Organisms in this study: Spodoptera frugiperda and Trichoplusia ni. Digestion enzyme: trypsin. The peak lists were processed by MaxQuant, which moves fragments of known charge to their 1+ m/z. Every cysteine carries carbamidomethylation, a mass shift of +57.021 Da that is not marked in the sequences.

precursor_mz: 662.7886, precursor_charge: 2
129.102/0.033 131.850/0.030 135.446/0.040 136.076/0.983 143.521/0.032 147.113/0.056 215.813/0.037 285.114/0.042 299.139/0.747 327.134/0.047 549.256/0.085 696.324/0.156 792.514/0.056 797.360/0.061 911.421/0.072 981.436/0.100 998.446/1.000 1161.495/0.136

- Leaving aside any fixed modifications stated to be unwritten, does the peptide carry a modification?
  No, none.

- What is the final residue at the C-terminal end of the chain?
  Lysine, symbol K.

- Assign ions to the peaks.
  147.113,y_1 +K
549.256,y_5
696.324,y_6 +F
797.360,y_7 +T
911.421,y_8 +N
998.446,y_9 +S
1161.495,y_10 +Y
327.134,b_2 +YY
129.102,y_1-H2O
299.139,a_2
136.076,immonium Y

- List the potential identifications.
  YYSNTFSDAEK
Estimated probability: 99%
Other possibilities: none found

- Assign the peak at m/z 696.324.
  The signal at m/z 696.324 corresponds to y_6, namely the last 6 residues (FSDAEK), charge 1+.

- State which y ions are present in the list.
  y1, y5, y6, y7, y8, y9 and y10.

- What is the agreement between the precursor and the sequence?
  Calculated m/z 662.7882 implies an error of +0.6 ppm.